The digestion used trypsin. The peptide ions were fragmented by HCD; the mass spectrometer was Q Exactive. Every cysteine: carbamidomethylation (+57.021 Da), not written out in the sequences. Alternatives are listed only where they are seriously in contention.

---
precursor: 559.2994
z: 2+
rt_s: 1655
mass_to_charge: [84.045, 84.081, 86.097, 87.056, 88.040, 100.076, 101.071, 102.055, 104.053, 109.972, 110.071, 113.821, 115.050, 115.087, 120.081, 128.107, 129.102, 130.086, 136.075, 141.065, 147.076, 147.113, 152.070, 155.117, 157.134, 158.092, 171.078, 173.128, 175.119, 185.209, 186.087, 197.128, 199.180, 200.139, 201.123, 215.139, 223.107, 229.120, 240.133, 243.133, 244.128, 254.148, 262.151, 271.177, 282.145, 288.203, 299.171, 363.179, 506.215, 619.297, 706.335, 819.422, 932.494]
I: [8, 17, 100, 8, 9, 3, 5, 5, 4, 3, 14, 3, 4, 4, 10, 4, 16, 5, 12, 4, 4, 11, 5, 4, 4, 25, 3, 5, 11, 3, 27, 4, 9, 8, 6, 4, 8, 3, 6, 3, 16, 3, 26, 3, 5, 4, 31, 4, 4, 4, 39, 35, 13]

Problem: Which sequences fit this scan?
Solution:
#1 NALISIEDSR - very strong, 99%

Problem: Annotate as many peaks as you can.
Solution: y1 (175.119), y2 (262.151), y4 (506.215), y5 (619.297), y6 (706.335), y7 (819.422), y8 (932.494), b2 (186.087), b3 (299.171), b3-NH3 (282.145), a1 (87.056), a2 (158.092), a3 (271.177), int(IS-CO) (173.128), int(IS) (201.123), int(IE-CO) (215.139), int(IE) (243.133), imm(E-H2O) (84.045), imm(L/I) (86.097), imm(D) (88.040), imm(E) (102.055)

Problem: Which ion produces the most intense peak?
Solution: Peak m/z 86.097 -> imm(L/I): the immonium ion of leucine or isoleucine.

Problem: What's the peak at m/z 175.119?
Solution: m/z 175.119, ion y1, the last residue (R), charge 1+.

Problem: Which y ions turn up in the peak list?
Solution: y1, y2, y4, y5, y6, y7 and y8.

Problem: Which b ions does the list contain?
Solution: b2 and b3.